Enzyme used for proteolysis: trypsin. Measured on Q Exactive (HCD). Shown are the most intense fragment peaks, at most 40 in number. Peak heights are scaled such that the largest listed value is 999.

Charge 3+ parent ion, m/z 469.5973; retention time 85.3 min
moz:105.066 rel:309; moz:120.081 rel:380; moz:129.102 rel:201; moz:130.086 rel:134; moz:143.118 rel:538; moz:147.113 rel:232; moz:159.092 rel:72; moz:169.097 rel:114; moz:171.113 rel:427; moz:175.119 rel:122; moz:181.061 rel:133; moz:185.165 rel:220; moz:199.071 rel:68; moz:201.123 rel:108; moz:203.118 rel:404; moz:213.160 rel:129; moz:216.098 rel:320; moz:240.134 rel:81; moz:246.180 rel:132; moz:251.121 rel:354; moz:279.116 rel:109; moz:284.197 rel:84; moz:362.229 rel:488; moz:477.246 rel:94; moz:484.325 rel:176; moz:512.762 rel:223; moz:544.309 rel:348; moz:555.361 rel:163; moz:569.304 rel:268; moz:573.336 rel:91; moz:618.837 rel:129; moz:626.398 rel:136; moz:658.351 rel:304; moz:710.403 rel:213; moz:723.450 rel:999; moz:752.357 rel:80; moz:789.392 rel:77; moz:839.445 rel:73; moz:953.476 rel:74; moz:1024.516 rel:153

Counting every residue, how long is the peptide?
It contains 13 residues.

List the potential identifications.
1. VAVLADQHNNVVK, probability 0.99

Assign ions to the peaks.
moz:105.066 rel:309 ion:none; moz:120.081 rel:380 ion:none; moz:129.102 rel:201 ion:y1-H2O; moz:130.086 rel:134 ion:y1-NH3; moz:143.118 rel:538 ion:a2; moz:147.113 rel:232 ion:y1; moz:159.092 rel:72 ion:none; moz:169.097 rel:114 ion:none; moz:171.113 rel:427 ion:b2; moz:175.119 rel:122 ion:none; moz:181.061 rel:133 ion:none; moz:185.165 rel:220 ion:none; moz:199.071 rel:68 ion:none; moz:201.123 rel:108 ion:none; moz:203.118 rel:404 ion:none; moz:213.160 rel:129 ion:none; moz:216.098 rel:320 ion:none; moz:240.134 rel:81 ion:none; moz:246.180 rel:132 ion:y2; moz:251.121 rel:354 ion:none; moz:279.116 rel:109 ion:none; moz:284.197 rel:84 ion:internal-AVL; moz:362.229 rel:488 ion:none; moz:477.246 rel:94 ion:y8(2+); moz:484.325 rel:176 ion:none; moz:512.762 rel:223 ion:y9(2+); moz:544.309 rel:348 ion:none; moz:555.361 rel:163 ion:none; moz:569.304 rel:268 ion:y10(2+); moz:573.336 rel:91 ion:y5; moz:618.837 rel:129 ion:y11(2+); moz:626.398 rel:136 ion:none; moz:658.351 rel:304 ion:none; moz:710.403 rel:213 ion:none; moz:723.450 rel:999 ion:none; moz:752.357 rel:80 ion:none; moz:789.392 rel:77 ion:none; moz:839.445 rel:73 ion:none; moz:953.476 rel:74 ion:y8; moz:1024.516 rel:153 ion:y9

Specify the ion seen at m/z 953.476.
Ion y8 is the peak at m/z 953.476: the last 8 residues (DQHNNVVK), charge 1+.